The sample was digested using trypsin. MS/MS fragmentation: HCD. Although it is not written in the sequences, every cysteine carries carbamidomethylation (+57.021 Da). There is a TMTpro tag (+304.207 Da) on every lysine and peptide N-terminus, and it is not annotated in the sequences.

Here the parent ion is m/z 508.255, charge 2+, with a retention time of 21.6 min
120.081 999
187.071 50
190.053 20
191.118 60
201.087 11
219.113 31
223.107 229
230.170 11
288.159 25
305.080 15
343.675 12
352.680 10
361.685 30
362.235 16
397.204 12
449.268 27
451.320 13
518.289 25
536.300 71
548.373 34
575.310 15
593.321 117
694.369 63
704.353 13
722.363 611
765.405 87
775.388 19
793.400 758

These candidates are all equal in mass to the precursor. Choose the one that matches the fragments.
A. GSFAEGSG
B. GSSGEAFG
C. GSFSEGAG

GSSGEAFG, candidate B.

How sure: 99%
Peak annotations:
imm(F) 120.081
b6 793.400
b5 722.363
y2 223.107
b4 593.321
a6 765.405
b3 536.300
a5 694.369
internal-AF-CO 191.118
internal-GE 187.071
internal-AF 219.113
b2 449.268
b3-H2O 518.289
b6-H2O 775.388
b1 362.235
b4-H2O 575.310
b5-H2O 704.353
internal-EA 201.087